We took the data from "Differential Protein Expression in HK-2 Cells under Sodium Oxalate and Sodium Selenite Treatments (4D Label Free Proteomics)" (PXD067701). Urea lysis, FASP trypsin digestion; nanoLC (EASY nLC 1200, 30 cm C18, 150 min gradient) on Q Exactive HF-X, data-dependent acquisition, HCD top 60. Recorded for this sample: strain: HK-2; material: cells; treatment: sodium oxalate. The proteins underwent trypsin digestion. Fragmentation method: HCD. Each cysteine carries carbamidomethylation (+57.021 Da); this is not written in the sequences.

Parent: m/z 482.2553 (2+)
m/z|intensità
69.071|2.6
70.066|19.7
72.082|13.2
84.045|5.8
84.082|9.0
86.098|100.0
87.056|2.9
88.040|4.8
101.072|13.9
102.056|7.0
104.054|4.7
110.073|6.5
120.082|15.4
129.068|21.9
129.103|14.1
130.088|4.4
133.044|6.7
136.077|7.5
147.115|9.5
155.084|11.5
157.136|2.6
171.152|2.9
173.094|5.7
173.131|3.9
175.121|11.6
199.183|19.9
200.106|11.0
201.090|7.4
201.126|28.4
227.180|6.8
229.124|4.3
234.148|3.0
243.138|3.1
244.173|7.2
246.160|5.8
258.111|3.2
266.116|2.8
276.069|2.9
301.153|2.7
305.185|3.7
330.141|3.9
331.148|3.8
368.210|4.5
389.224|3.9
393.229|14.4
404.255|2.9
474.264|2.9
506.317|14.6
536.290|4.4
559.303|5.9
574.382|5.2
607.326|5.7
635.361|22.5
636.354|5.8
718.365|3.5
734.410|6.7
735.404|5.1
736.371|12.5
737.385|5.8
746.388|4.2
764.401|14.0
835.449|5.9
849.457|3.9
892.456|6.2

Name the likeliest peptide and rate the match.
AGAEELFAR
Conf.: very strong

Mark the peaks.
* 84.05 = immonium E-H2O
* 86.10 = immonium L/I
* 101.07 = a2
* 102.06 = immonium E
* 120.08 = immonium F
* 129.07 = b2
* 173.09 = internal AE-CO
* 175.12 = y1
* 200.11 = b3
* 201.09 = internal AE
* 243.14 = internal EL
* 246.16 = y2
* 258.11 = internal GAE
* 393.23 = y3
* 506.32 = y4
* 635.36 = y5
* 746.39 = y6-H2O
* 764.40 = y6
* 835.45 = y7
* 892.46 = y8